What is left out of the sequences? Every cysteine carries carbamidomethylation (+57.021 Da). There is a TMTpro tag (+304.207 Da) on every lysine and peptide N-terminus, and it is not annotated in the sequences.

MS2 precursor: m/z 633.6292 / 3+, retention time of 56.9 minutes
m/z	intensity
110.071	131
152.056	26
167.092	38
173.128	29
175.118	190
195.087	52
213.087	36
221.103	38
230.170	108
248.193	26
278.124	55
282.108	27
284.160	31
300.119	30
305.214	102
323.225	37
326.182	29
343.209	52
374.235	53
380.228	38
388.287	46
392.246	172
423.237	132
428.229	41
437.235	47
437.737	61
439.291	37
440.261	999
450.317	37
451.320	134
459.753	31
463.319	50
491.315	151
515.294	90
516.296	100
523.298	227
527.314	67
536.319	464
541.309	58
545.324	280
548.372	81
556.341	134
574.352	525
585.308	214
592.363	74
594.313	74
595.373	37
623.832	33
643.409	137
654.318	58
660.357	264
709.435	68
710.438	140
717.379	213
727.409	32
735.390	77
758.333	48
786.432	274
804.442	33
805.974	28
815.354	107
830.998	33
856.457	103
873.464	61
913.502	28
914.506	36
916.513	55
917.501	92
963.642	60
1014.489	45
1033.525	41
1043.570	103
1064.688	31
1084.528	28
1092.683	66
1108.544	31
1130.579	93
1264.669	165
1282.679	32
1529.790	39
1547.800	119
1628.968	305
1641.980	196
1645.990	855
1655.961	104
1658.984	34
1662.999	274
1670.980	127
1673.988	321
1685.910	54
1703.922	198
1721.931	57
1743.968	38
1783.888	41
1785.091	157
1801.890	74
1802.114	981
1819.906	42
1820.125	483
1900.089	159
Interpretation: SVT[+79.9663]PDSLGHT[+79.9663]PPAR
Probability: 0.65
Competing matches: SVTPDS[+79.9663]LGHT[+79.9663]PPAR [0.35]
The site of the modification is ambiguous.
From protein: Insulin receptor substrate 1 (Irs1, P35569)
Ions assigned, taking the likeliest candidate: 175.118 (y1) | 343.209 (y3) | 440.261 (y4) | 758.333 (y6) | 815.354 (y7) | 392.246 (b1) | 491.315 (b2) | 1084.528 (b7) | 326.182 (y3-17) | 423.237 (y4-17) | 523.298 (y5-98) | 660.357 (y6-98) | 717.379 (y7-98) | 917.501 (y9-98) | 574.352 (b3-98) | 654.318 (b3-18) | 786.432 (b5-98) | 873.464 (b6-98) | 1043.570 (b8-98) | 463.319 (a2) | 282.108 (int PDS-18) | 300.119 (int PDS) | 110.071 (immonium H) | 305.214 (intact tag)

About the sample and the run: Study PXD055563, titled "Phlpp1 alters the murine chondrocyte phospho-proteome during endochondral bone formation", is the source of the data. The material is from Mus musculus. Experimental condition: material: chondrocytes; extract: phosphopeptide enriched (Fe-NTA); fraction: 05. The proteins underwent trypsin digestion. Instrument of acquisition: Orbitrap Fusion Lumos.